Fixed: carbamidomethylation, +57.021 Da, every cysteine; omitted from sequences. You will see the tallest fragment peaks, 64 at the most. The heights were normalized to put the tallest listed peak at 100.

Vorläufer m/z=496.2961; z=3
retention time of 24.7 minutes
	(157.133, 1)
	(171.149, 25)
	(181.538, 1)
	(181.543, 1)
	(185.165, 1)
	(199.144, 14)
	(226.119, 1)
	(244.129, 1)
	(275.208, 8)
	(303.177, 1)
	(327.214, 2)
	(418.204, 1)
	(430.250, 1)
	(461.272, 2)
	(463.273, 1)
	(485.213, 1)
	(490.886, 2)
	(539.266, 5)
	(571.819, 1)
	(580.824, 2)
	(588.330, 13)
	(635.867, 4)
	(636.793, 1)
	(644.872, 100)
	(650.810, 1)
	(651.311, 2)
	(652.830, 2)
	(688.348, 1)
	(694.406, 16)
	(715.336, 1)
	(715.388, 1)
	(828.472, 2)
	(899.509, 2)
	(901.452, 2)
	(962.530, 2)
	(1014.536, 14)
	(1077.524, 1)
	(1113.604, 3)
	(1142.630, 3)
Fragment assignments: [(275.208, "y2 +KK"), (461.272, "y4 +AD"), (962.530, "y9"), (588.330, "y11++ +GR"), (644.872, "y12++ +L"), (430.250, "y12+++"), (694.406, "y13++ +V"), (463.273, "y13+++"), (199.144, "b2 +VV"), (635.867, "y12-H2O++"), (171.149, "a2"), (244.129, "int DK"), (327.214, "int LGR")]
Best hit: VVLGRPGFSIADKK
ID confidence: very likely
Elemental formula: C68H115N19O18; Calculated mass: 1485.8667 Da; Error: -0.2 ppm; Bond coverage: 6 of 13; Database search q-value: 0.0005; Neutral mass: 1485.866 Da; Specificity: one end was not made by the enzyme; Order not fixed by the main ion series: G4-R5, P6-I10, A11-D12

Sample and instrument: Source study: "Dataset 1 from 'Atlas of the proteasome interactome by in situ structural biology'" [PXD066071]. Source species: Homo sapiens. Cells crosslinked with SDA and UV, streptavidin pull-down, TEV elution, digestion; peptides fractionated by size exclusion (Superdex 30) then SCX; Orbitrap Eclipse, BoxCar acquisition, optional FAIMS. Conditions of this sample: treatment: in situ SDA crosslinking with UV; fraction: SEC fraction 10. Enzyme used for proteolysis: trypsin. Acquisition instrument: Orbitrap Eclipse.